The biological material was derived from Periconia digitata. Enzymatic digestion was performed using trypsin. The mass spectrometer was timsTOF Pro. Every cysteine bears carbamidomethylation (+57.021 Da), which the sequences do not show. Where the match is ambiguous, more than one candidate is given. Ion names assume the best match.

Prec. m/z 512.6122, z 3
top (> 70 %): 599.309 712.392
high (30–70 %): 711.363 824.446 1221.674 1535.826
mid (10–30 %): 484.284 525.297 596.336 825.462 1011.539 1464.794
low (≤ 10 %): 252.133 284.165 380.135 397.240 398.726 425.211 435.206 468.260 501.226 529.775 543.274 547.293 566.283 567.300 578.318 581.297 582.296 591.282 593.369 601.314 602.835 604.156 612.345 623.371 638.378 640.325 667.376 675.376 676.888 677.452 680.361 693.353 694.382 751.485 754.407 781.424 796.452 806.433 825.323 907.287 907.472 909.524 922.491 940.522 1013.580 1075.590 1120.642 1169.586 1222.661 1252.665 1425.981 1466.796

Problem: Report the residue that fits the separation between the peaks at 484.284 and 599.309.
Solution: The spacing of 115.025 matches aspartate (D), whose residue mass is 115.027.

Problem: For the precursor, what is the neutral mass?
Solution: 1534.815 Da. Working: subtract the proton mass 1.00728 from the m/z, then multiply by 3.

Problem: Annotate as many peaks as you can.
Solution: 484.284 [y4]; 599.309 [y5 +D]; 712.392 [y6 +I]; 1011.539 [y9 +ADI]; 1221.674 [y11 +PI]; 1464.794 [y13 +DK]; 525.297 [b5]; 596.336 [b6 +A]; 711.363 [b7 +D]; 824.446 [b8 +I]; 1252.665 [b12]; 581.297 [y5-18]; 694.382 [y6-18]; 922.491 [y8-18]; 693.353 [b7-18]; 806.433 [b8-18]; 796.452 [a8]; 1535.826 [p]; 623.371 [int. PIADII]

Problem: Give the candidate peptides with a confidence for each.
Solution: ADKPIADIIDSLHK
Certainty: confident, 99%

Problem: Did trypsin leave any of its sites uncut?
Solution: None were missed.

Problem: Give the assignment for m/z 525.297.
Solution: The ion b5 accounts for m/z 525.297: the first 5 residues (ADKPI), charge 1+.